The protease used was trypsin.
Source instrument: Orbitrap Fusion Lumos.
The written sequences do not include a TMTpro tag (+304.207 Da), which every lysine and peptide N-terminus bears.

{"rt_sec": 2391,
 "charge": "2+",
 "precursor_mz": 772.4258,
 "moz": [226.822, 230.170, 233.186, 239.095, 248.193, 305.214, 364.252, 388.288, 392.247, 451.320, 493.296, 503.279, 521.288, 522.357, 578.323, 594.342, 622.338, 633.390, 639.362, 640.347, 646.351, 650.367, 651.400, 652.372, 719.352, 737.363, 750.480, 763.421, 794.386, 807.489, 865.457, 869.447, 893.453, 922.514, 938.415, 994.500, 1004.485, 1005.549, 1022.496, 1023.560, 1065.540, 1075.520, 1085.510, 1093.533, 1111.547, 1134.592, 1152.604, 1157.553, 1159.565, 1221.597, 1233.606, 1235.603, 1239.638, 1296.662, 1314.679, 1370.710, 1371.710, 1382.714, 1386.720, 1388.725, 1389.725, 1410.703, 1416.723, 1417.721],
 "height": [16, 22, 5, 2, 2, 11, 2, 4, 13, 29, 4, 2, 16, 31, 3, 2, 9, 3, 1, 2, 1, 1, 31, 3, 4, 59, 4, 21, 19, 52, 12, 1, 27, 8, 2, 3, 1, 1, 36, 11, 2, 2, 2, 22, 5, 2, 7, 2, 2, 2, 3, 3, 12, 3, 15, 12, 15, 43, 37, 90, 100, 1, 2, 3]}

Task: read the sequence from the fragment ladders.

The precursor at m/z 772.4258, charge 2+, has a neutral mass of 1542.837 Da.

y ladder from the C-terminus, baseline water + proton = 19.018:
y1 451.320: +432.302 = K(+304.21)
y2 522.357: +71.037 = A
y3 651.400: +129.043 = E
y? 807.489: +156.089 = a gap, perhaps R, or G + V
y? 922.514: +115.025 = D
y? 1023.560: +101.046 = T
y? 1152.604: +129.044 = E
Taking the last y ion from MH+ leaves 391.24 = S with the terminal +304.21

From the N-terminus, the b series, with one proton (1.007) as its origin:
b1 392.247: +391.240 = S with the terminal +304.21
b2 521.288: +129.041 = E
b3 622.338: +101.050 = T
b4 737.363: +115.025 = D
b5 794.386: +57.023 = G
b6 893.453: +99.067 = V
b7 1022.496: +129.043 = E
b8 1093.533: +71.037 = A
From the last b ion to the whole peptide (MH+, less water): 432.30 = K(+304.21)

Matched peptide: SETDGVEAK. Calculated mass: 1542.839 Da.

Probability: 99%
Ion assignments: 305.214 is cleaved tag | 364.252 is a1+ | 392.247 is b1+ | 451.320 is y1+ | 493.296 is a2+ | 503.279 is b2-H2O+ | 521.288 is b2+ | 522.357 is y2+ | 594.342 is a3+ | 622.338 is b3+ | 633.390 is y3-H2O+ | 651.400 is y3+ | 719.352 is b4-H2O+ | 737.363 is b4+ | 763.421 is parent-H2O++ | 794.386 is b5+ | 807.489 is y5+ | 865.457 is a6+ | 893.453 is b6+ | 922.514 is y6+ | 994.500 is a7+ | 1004.485 is b7-H2O+ | 1005.549 is y7-H2O+ | 1022.496 is b7+ | 1023.560 is y7+ | 1065.540 is a8+ | 1075.520 is b8-H2O+ | 1093.533 is b8+ | 1134.592 is y8-H2O+ | 1152.604 is y8+